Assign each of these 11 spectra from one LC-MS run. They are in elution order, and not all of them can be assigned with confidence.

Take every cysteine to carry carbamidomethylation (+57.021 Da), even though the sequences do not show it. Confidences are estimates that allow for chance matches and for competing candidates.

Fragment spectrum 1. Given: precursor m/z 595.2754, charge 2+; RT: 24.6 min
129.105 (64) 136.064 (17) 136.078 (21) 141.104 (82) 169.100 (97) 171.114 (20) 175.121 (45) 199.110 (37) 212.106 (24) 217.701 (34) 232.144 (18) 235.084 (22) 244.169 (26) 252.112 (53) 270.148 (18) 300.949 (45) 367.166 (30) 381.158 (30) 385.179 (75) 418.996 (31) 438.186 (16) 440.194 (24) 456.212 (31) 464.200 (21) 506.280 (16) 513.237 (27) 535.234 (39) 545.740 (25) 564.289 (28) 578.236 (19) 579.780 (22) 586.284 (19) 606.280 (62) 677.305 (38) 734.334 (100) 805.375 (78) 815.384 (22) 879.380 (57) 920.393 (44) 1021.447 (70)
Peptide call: [+26.0157]-AATDAGAAACER, probability 90%
Calculated mass: 1188.5193 Da
Error: +14.2 ppm
Share of listed intensity explained: 55%
From protein: BMC domain-containing protein (eutM, A0A1D2LKC2)
Peak assignments:
y1	175.121
y3	464.200
y4	535.234
y5	606.280
y6	677.305
y7	734.334
y8	805.375
y9	920.393
y10	1021.447
b2	169.100
b3	270.148
b4	385.179
b5	456.212
b6	513.237
b4-H2O	367.166
a2	141.104

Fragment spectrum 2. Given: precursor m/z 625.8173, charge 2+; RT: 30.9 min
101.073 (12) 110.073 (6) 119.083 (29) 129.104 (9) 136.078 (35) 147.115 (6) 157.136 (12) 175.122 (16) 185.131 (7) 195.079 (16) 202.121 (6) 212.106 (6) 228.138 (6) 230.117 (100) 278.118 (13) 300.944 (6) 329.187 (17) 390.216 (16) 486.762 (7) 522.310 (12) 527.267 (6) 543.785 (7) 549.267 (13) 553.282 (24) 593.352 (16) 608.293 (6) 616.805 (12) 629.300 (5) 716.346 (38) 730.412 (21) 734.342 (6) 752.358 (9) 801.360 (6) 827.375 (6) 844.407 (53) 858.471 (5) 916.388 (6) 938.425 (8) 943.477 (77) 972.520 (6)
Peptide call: YNNQHASFIR isolated at M+1, probability 99%
Chemical formula: C55H80N18O16
Calculated mass: 1248.6000 Da
Share of listed intensity explained: 25%
From protein: TetR/AcrR family transcriptional regulator (CNY62_03595, A0A1D2K1L3)
Peak assignments:
y1	175.122
y4	522.310
y5	593.352
y6	730.412
y7	858.471
y8	972.520
y8^2+	486.762
y9^2+	543.785
b2	278.118
parent-NH3^2+	616.805
immonium Q	101.073
immonium H	110.073
immonium Y	136.078

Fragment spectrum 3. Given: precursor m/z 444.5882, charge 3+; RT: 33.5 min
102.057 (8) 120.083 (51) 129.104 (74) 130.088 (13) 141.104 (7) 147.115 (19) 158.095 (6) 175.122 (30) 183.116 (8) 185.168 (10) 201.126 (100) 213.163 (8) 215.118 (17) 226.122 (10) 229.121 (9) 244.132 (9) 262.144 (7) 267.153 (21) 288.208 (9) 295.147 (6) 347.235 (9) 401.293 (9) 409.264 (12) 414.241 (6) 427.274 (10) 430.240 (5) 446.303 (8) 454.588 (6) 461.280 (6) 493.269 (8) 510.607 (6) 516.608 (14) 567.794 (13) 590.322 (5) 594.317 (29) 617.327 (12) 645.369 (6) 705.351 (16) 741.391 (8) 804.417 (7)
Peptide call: MVKAAIQNESIK, probability 80%
Peak assignments:
y1	147.115
y3	347.235
y5	590.322
b9^2+	493.269
y1-H2O	129.104
y1-NH3	130.088
immonium E	102.057

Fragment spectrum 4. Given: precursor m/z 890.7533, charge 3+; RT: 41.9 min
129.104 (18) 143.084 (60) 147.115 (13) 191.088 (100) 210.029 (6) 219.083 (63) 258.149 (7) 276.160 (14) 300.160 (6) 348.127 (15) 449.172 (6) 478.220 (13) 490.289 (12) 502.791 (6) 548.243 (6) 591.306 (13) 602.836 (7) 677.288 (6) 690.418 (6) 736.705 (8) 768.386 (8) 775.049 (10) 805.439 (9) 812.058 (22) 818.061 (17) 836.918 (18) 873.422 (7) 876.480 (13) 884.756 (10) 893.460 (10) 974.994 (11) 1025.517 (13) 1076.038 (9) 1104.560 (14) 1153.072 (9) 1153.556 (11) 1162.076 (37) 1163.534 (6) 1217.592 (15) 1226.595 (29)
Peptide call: SMEN[+0.9840]GTTYLHTDDAEKADTVTLEK, probability 99%
Chemical formula: C111H176N28O46S
Calculated mass: 2669.2014 Da
Error: +13.7 ppm
Share of listed intensity explained: 76%
From protein: Carbamoyl phosphate synthase large chain (carB, A0A1D2LXX8)
Peak assignments:
y1	147.115
y2	276.160
y4	490.289
y6	690.418
y7	805.439
y8	876.480
y9^2+	502.791
y11^2+	602.836
y14^2+	768.386
y15^2+	836.918
y16^2+	893.460
y17^2+	974.994
y18^2+	1025.517
y19^2+	1076.038
y20^2+	1104.560
y21^2+	1162.076
y21^3+	775.049
y22^2+	1226.595
y22^3+	818.061
b2	219.083
b3	348.127
y1-H2O	129.104
y2-H2O	258.149
y21-H2O^2+	1153.072
y21-NH3^2+	1153.556
y22-H2O^2+	1217.592
a2	191.088
parent-H2O^3+	884.756

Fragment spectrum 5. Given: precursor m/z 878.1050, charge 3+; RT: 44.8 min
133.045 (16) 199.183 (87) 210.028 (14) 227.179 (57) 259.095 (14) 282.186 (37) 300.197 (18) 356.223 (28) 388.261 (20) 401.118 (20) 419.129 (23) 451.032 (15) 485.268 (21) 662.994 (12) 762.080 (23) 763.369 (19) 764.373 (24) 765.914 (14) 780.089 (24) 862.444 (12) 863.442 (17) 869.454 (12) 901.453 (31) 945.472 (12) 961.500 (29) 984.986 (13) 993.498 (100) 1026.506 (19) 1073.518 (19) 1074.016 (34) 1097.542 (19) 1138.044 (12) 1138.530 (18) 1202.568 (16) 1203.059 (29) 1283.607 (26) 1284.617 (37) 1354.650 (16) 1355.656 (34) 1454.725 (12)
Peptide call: LIEECPSPALNDDLRAEM[+15.9949]GDAAVK isolated at M+2, probability 90%
Chemical formula: C109H180N30O41S2
Calculated mass: 2629.2364 Da
Share of listed intensity explained: 59%
From protein: Biotin carboxylase (accC, A0A2X0Q9Z0)
Peak assignments:
y4	388.261
y17^2+	901.453
y19^2+	993.498
y20^2+	1073.518
y21^2+	1138.044
y22^2+	1202.568
b2	227.179
b3	356.223
b4	485.268
y3-NH3	300.197
y17-CH4SO^2+	869.454
y19-CH4SO^2+	961.500
y19-NH3^2+	984.986
a2	199.183
int PAL	282.186
int EEC-H2O	401.118
int EEC	419.129
immonium C(cam)	133.045
y20^2+ 13C	1074.016

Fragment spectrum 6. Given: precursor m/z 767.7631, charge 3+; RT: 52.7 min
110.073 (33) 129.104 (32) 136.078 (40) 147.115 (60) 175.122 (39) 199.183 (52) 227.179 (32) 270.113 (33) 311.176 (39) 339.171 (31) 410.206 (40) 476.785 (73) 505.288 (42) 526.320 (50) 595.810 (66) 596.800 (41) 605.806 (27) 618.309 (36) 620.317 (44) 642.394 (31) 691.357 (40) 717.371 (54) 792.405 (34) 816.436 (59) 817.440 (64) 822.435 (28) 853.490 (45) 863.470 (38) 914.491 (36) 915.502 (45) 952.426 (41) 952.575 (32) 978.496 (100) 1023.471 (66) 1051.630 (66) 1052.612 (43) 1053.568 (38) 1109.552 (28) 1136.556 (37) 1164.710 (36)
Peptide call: KIETVAPNVVIIACTAN[+0.9840]GAMVK isolated at M+1, probability 90%
Chemical formula: C100H174N26O31S2
Calculated mass: 2299.2280 Da
Share of listed intensity explained: 41%
Peak assignments:
y1	147.115
y5	505.288
y6	620.317
y7	691.357
y8	792.405
y9	952.426
y10	1023.471
y11	1136.556
b6	642.394
b8	853.490
b9^2+	476.785
b10	1051.630
b10^2+	526.320
b11	1164.710
y1-H2O	129.104
int PNV	311.176

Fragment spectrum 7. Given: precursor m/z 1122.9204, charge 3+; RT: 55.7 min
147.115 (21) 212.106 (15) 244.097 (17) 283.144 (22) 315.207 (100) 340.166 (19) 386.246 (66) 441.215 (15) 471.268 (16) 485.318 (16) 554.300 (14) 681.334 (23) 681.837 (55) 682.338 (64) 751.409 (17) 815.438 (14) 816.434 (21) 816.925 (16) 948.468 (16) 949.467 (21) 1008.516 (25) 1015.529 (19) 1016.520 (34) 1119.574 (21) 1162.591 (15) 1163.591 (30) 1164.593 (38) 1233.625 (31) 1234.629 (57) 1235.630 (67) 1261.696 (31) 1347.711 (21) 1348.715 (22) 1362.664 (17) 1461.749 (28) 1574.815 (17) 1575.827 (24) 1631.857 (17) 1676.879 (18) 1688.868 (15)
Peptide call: no peptide assigned

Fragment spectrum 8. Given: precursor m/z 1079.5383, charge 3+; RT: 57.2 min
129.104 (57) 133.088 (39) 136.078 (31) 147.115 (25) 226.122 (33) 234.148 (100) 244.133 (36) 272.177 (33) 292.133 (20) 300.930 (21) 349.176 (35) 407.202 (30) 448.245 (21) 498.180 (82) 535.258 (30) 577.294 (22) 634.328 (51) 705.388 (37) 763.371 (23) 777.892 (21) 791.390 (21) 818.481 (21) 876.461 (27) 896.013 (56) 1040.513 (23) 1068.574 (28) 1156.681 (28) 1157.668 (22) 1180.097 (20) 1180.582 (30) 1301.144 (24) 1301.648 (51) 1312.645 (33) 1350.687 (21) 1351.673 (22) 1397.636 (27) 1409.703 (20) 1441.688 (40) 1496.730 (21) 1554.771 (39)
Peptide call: DKYQVELYNDEIAVLEEDSYIKEVDSK isolated at M+2, probability 99%
Chemical formula: C143H220N32O53
Calculated mass: 3233.5504 Da
Share of listed intensity explained: 68%
From protein: Bacteriocin transport accessory protein (BTBSAS_310005, A0A2X0S3K6)
Peak assignments:
y1	147.115
y2	234.148
y3	349.176
y4	448.245
y5	577.294
y6	705.388
y7	818.481
y9	1068.574
y11	1312.645
y12	1441.688
y13	1554.771
y13^2+	777.892
y22^2+	1301.144
y23^2+	1350.687
b2	244.133
b3	407.202
b4	535.258
b5	634.328
b6	763.371
b7	876.461
b11	1397.636
b13^2+	791.390
y1-H2O	129.104
b2-H2O	226.122
int YQ	292.133
immonium Y	136.078
y22^2+ 13C	1301.648

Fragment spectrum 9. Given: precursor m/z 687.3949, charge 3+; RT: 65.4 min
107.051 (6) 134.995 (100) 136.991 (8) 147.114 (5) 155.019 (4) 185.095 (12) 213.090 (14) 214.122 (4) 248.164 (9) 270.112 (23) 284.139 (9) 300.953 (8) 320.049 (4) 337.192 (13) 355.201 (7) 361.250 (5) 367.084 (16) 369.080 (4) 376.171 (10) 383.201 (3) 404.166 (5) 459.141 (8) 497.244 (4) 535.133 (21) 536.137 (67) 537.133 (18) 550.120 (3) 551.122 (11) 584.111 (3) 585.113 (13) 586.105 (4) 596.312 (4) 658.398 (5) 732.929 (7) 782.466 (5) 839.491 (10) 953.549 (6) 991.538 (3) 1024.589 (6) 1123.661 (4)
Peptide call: [+26.0157]-ADGINVLDIVAHDNLIITK, probability 85%
Calculated mass: 2059.1314 Da
Error: +15.3 ppm
Share of listed intensity explained: 26%
From protein: Large ribosomal subunit protein uL4 (rplD, A0A1D2KCZ3)
Peak assignments:
y1	147.114
y2	248.164
y3	361.250
y8	953.549
y9	1024.589
y10	1123.661
y13^2+	732.929
y14^2+	782.466
y15^2+	839.491
b2	213.090
b3	270.112
b4	383.201
b5	497.244
b6	596.312
a2	185.095
a4	355.201

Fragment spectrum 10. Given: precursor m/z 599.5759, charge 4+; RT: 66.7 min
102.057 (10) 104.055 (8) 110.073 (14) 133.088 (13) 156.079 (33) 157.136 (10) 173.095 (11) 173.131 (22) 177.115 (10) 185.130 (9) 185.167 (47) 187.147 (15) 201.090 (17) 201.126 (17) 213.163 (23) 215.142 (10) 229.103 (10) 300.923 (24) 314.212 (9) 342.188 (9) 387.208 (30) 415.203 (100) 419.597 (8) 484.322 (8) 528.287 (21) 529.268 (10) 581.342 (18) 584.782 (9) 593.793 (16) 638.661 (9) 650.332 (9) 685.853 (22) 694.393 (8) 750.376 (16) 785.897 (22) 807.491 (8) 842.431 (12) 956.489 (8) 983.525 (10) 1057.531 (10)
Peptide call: VLTVAPMLAEAIEAIQN[+0.9840]HHSIH, probability 75%; VLTVAPMLAEAIEAIQ[+0.9840]NHHSIH, probability 15%
The fragments leave the site open.
From protein: Putative ribose-phosphate pyrophosphokinase (prs, A0A1D2LG69)
Peak assignments for the first candidate:
y1	156.079
y9	1057.531
y9^2+	529.268
y10^2+	593.793
y11^2+	650.332
y12^2+	685.853
y13^2+	750.376
y14^2+	785.897
y15^2+	842.431
y17^2+	956.489
b2	213.163
b3	314.212
b5	484.322
y10-H2O^2+	584.782
b8-H2O	807.491
a2	185.167
int LA-CO	157.136
int AE-CO	173.095
int TV-CO	173.131
int LA	185.130
int LT-CO	187.147
int AE	201.090
int TV	201.126
int LT	215.142
int PM	229.103
int PML	342.188
immonium E	102.057
immonium M	104.055
immonium H	110.073

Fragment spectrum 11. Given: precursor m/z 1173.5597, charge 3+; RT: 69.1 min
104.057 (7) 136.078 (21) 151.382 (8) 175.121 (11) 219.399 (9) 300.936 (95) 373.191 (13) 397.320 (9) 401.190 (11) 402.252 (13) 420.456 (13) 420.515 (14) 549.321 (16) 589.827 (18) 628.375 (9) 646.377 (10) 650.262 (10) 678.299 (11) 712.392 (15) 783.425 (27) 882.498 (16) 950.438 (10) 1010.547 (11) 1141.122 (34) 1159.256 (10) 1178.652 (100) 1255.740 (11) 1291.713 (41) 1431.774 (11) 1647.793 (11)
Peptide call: SFYHDIGEGAN[+0.9840]YYSYLSEELPAQVAYFLNR isolated at M+1, probability 80%; SFYHDIGEGANYYSYLSEELPAQVAYFLNR isolated at M+2, probability 10%
The 1 Da shift has two readings: isotope or deamidation.
From protein: Esterase (CNY62_02910, A0A1D2LPE5)
Peak assignments for the first candidate:
y1	175.121
y3	402.252
y4	549.321
y5	712.392
y6	783.425
y7	882.498
y8	1010.547
y10	1178.652
y10^2+	589.827
y11	1291.713
y11^2+	646.377
b5	650.262
b12^2+	678.299
immonium Y	136.078

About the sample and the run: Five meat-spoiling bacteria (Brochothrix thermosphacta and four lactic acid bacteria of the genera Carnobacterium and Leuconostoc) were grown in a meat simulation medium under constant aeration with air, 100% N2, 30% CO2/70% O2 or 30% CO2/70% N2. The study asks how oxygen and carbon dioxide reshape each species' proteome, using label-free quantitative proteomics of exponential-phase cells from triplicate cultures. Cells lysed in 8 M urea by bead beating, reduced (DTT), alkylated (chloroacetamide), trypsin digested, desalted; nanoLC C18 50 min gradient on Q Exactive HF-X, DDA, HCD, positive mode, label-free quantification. Protease used: trypsin. The fragmentation method was HCD, and the measurements were made on Q Exactive HF-X.